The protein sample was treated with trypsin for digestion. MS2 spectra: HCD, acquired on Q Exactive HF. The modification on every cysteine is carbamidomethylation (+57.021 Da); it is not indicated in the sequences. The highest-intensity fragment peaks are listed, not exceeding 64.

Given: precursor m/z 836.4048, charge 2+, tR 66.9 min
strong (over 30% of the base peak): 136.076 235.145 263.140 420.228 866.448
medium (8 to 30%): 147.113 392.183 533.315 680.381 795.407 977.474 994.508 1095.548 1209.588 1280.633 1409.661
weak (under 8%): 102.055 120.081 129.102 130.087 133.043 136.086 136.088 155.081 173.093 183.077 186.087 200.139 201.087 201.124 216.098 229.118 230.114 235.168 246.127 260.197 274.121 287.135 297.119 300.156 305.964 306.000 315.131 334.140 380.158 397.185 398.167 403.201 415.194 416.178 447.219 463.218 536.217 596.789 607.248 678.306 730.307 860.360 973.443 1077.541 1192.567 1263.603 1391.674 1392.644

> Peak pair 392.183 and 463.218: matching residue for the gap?
Taking the difference yields 71.035, in agreement with alanine (A), residue mass 71.037.

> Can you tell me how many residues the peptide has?
Peptide length = 14 residues.

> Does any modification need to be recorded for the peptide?
Negative.

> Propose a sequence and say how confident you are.
* YVEANTQADFICLK (confidence 99%)

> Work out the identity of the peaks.
y1+ 147.113, y2+ 260.197, y3+ 420.228, y4+ 533.315, y5+ 680.381, y6+ 795.407, y7+ 866.448, y8+ 994.508, y9+ 1095.548, y10+ 1209.588, y11+ 1280.633, y12+ 1409.661, b2+ 263.140, b3+ 392.183, b4+ 463.218, b6+ 678.306, y1-H2O+ 129.102, y1-NH3+ 130.087, y3-NH3+ 403.201, y8-NH3+ 977.474, y9-H2O+ 1077.541, y10-NH3+ 1192.567, y10-NH3++ 596.789, y11-NH3+ 1263.603, y12-H2O+ 1391.674, y12-NH3+ 1392.644, a2+ 235.145, int EA-CO 173.093, int EA-H2O 183.077, int AN 186.087, int EA 201.087, int VE-CO 201.124, int NT 216.098, int VE 229.118, int TQ 230.114, int IC-CO 246.127, int IC 274.121, int ANT 287.135, int EAN-H2O 297.119, int VEA 300.156, int EAN 315.131, int ADF 334.140, int ANTQ 415.194, int EANT 416.178, int DFIC 536.217, E immonium 102.055, F immonium 120.081, C(cam) immonium 133.043, Y immonium 136.076

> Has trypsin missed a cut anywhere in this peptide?
It has none.

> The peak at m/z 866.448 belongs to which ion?
The peak at m/z 866.448 is y7+: the last 7 residues (ADFICLK), charge 1+.